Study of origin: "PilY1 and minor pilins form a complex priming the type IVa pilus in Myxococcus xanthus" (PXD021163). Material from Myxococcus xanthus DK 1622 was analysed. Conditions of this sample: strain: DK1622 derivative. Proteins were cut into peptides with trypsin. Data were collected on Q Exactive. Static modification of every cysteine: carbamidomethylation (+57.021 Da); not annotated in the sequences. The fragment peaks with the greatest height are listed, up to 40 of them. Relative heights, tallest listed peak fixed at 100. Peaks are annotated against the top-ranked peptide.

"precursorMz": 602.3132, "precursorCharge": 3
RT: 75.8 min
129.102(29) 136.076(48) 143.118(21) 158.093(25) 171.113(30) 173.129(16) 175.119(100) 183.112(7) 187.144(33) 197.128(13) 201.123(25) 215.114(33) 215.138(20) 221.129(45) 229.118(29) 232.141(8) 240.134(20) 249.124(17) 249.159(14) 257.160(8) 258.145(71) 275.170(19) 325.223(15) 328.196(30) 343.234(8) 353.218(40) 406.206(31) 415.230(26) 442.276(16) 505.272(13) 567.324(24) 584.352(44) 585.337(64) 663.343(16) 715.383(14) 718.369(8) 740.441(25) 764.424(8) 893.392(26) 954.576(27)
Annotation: 143.118 = a2+ | 158.093 = y1-NH3+ | 171.113 = b2+ | 175.119 = y1+ | 215.114 = y2-NH3+ | 232.141 = y2+ | 240.134 = b3-H2O+ | 258.145 = b3+ | 406.206 = y4+ | 505.272 = y5+ | 663.343 = y7+ | 893.392 = y9+
Top candidate: VASDLVTIIDDGTVSSGR
Confidence: 0.90
Modified residues: none
Chemical formula: C75H129N21O30
Calculated monoisotopic mass: 1803.9214 Da
Share of listed intensity explained: 37%
Bonds covered: 8 of 17
Taxon: Myxococcus xanthus
Observed mass: 1803.918 Da
Order not shown by the fragments: V1-A2, D4-I9, G12-T13